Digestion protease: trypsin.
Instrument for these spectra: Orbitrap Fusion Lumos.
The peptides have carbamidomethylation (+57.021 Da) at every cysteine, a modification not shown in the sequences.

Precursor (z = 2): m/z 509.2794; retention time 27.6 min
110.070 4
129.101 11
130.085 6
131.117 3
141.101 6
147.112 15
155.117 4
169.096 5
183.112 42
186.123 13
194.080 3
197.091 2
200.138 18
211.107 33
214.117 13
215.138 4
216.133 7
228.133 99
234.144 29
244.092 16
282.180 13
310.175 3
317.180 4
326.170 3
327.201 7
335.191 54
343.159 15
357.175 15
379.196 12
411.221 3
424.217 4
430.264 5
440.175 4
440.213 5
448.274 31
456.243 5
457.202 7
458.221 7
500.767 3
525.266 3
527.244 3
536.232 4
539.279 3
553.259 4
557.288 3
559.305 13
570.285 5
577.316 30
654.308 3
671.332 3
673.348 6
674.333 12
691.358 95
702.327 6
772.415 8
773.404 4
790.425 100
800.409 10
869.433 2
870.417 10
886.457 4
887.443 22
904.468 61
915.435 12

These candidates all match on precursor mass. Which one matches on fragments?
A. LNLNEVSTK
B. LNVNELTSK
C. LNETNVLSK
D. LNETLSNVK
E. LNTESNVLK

Answer: B
Count the b and y ions that match: 5 for A, 11 for B, 8 for C, 6 for D and 5 for E.

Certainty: confident
Peaks accounted for: y1-H2O = 129.101, y1-NH3 = 130.085, y1 = 147.112, internal NV-CO = 186.123, a2 = 200.138, b2-NH3 = 211.107, internal NV = 214.117, internal LT = 215.138, y2-H2O = 216.133, b2 = 228.133, y2 = 234.144, internal NE = 244.092, b3-NH3 = 310.175, y3-H2O = 317.180, b3 = 327.201, y3 = 335.191, internal VNE = 343.159, internal NEL = 357.175, b4-NH3 = 424.217, y4-H2O = 430.264, y4 = 448.274, internal VNEL = 456.243, internal NVNE = 457.202, internal NELT = 458.221, precursor-NH3^2 = 500.767, b5-NH3 = 553.259, y5-H2O = 559.305, b5 = 570.285, y5 = 577.316, y6-H2O = 673.348, y6-NH3 = 674.333, y6 = 691.358, y7-H2O = 772.415, y7-NH3 = 773.404, y7 = 790.425, y8-H2O = 886.457, y8-NH3 = 887.443, y8 = 904.468